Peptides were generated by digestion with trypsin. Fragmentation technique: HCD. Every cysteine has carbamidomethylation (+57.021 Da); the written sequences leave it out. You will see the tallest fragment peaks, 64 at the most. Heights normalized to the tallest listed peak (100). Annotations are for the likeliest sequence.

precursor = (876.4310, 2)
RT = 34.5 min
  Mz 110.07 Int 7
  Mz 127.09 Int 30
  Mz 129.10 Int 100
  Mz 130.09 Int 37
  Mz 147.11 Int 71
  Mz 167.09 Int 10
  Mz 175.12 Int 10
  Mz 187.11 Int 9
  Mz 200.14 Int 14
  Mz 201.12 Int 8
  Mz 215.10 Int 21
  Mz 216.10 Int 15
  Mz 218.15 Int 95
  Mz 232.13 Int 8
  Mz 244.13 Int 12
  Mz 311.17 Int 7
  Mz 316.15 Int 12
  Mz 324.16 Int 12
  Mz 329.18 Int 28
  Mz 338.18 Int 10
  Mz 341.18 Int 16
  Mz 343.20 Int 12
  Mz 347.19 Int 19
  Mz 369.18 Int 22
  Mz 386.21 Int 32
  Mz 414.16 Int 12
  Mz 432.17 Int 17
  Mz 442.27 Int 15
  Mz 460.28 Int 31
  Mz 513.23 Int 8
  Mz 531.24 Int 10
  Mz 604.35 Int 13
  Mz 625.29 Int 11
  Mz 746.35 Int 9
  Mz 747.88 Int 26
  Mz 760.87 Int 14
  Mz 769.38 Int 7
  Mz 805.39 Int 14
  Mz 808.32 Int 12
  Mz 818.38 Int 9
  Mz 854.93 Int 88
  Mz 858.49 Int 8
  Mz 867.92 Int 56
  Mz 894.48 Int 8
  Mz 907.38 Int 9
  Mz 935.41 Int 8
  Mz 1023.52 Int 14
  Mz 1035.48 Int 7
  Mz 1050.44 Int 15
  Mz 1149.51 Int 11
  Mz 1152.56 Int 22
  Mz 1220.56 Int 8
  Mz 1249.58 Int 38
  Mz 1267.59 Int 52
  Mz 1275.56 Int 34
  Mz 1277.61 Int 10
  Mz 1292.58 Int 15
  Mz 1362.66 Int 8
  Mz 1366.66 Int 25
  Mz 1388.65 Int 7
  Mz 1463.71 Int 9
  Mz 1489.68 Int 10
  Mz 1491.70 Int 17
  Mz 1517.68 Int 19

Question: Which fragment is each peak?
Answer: 129.10 = y1-H2O, 218.15 = y2, 147.11 = y1, 867.92 = prec-NH3++, 1267.59 = y10, 1249.58 = y10-H2O, 130.09 = y1-NH3, 1275.56 = b10-NH3, 386.21 = b3, 460.28 = y4, 329.18 = y3-H2O, 747.88 = y12++, 1366.66 = y11, 369.18 = b3-NH3, 1152.56 = y9, 215.10 = int VD, 1517.68 = b12-NH3, 347.19 = y3, 442.27 = y4-H2O, 1292.58 = b10, 805.39 = y13++, 1023.52 = y8, 200.14 = y2-H2O, 343.20 = int DKV, 244.13 = int DK, 625.29 = y10-H2O++, 187.11 = int VD-CO, 894.48 = y7, 201.12 = y2-NH3, 1388.65 = b11-NH3

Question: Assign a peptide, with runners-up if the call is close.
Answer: (carb)-VDKVDEERYDIEAK
Posterior probability: 0.99